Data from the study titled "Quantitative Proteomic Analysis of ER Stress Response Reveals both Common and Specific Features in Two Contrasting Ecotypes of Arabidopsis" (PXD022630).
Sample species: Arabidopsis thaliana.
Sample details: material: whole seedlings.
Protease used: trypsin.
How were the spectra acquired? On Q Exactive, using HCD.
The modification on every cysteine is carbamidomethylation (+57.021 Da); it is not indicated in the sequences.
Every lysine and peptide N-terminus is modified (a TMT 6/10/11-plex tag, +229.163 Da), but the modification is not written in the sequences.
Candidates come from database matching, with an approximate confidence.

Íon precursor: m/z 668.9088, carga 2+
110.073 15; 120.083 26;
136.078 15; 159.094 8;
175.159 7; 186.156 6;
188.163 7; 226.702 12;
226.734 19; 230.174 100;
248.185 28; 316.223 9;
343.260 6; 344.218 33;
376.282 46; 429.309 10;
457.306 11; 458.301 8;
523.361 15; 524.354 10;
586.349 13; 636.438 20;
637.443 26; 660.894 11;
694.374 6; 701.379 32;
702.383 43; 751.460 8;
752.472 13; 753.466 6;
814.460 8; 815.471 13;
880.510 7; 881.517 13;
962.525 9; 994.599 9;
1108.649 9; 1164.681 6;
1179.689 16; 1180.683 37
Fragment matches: 376.282 y(1) | 523.361 y(2) | 636.438 y(3) | 751.460 y(4) | 880.510 y(5) | 344.218 b(1) | 457.306 b(2) | 586.349 b(3) | 701.379 b(4) | 814.460 b(5) | 316.223 a(1) | 429.309 a(2) | 120.083 immonium F | 230.174 intact tag
Candidates:
1. NIEDLFK, probability 0.99
Mods: only the fixed ones; Chemical formula: C56[13C]8H103N11[15N]2O17; Intensity explained: 49%; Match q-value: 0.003; Measured neutral mass: 1335.803 Da; Order not shown by the fragments: none